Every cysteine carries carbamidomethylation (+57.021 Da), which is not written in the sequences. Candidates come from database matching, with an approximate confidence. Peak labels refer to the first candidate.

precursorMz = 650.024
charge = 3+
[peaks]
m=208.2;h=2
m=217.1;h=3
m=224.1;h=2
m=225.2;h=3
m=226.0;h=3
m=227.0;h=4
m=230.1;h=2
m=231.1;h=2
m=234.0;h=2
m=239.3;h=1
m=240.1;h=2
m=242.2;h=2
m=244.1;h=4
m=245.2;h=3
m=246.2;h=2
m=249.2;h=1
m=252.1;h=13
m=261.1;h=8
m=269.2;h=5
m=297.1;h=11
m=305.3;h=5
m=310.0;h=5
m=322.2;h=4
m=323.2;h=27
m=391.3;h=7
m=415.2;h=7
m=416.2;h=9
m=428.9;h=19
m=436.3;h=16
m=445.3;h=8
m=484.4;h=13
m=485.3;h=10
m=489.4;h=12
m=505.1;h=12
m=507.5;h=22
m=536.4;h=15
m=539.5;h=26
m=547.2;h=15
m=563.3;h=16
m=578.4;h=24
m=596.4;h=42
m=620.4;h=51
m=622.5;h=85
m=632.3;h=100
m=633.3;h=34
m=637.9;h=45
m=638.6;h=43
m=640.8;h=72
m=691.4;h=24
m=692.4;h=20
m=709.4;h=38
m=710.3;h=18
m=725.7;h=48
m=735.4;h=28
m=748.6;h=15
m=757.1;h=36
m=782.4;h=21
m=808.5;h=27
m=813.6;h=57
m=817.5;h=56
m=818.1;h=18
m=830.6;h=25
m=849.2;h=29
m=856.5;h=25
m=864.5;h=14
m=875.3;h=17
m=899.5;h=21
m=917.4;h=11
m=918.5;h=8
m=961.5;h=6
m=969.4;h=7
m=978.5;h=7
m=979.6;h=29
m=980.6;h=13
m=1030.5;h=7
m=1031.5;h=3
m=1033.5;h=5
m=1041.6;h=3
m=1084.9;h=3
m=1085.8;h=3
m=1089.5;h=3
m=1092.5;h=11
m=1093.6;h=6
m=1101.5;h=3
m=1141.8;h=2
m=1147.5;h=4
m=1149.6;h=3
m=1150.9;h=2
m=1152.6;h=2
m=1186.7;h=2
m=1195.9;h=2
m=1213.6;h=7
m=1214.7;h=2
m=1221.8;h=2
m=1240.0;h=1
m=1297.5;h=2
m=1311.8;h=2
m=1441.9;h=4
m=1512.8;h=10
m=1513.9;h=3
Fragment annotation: b2 = 244.1; y2 = 252.1; b3-H2O = 297.1; y3-H2O = 305.3; y3 = 323.2; b8^2 = 428.9; y4 = 436.3; y5-H2O = 489.4; y5 = 507.5; y10^2 = 547.2; b6-H2O = 578.4; b6 = 596.4; y11^2 = 620.4; y6 = 622.5; b7-H2O = 691.4; b7 = 709.4; b7 iso1 = 710.3; y7 = 735.4; b14^2 = 757.1; y15-H2O^2 = 808.5; b15^2 = 813.6; y15^2 = 817.5; b16^2 = 849.2; b8 = 856.5; y8 = 864.5; b17^2 = 899.5; b9 = 969.4; y9 = 979.6; y9 iso1 = 980.6; y10 = 1092.5; y10 iso1 = 1093.6; b11 = 1213.6; b11 iso1 = 1214.7; b13 = 1441.9; b14 = 1512.8; b14 iso1 = 1513.9
Putative peptide: ENAPAIIFIDEIDAIATK(+4)
Probability correct: 99%
Modifications: a SILAC label on K18
Formula: C88H138[2H]4N20O29
Monoisotopic mass: 1947.0503 Da
Matched intensity: 53%
Bond coverage: 14 of 17
Observed mass: 1947.050 Da

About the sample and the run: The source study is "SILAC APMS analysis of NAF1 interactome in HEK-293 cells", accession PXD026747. Sampled organism(s): Homo sapiens. Conditions of this sample: strain: Flp-In T-REx 293; material: cells; time: 3 h induction. The proteins underwent trypsin digestion. Instrument = LTQ Orbitrap Elite. Low-resolution MS/MS; allow 0.5 m/z on fragment masses.